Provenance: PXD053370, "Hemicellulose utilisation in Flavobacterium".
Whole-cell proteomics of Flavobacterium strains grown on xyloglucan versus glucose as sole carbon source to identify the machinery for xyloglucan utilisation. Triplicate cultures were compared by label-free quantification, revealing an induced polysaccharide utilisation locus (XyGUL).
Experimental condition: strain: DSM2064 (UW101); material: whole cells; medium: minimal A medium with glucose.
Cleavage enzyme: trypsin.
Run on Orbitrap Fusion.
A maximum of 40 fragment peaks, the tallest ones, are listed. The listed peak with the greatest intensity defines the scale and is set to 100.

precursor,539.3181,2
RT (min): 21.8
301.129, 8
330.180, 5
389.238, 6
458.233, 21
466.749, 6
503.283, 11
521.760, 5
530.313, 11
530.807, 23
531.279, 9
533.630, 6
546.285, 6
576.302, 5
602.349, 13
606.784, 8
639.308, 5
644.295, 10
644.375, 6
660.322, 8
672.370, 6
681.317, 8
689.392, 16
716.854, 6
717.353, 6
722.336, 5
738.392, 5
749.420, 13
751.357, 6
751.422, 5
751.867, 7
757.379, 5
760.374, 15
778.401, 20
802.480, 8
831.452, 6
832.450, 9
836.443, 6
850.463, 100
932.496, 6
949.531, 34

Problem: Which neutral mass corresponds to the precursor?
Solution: 1076.622 Da. Working: subtract the proton mass 1.00728 from the m/z, then multiply by 2.

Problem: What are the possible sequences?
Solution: KVTFVNLEK
P(correct): 0.99

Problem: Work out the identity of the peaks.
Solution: 850.463 = y_7, 949.531 = y_8, 530.807 = prec-NH3++, 689.392 = b_6, 749.420 = y_6, 602.349 = y_5, 503.283 = y_4, 530.313 = prec-H2O++, 832.450 = y_7-H2O, 802.480 = b_7, 672.370 = b_6-NH3, 389.238 = y_3, 932.496 = y_8-NH3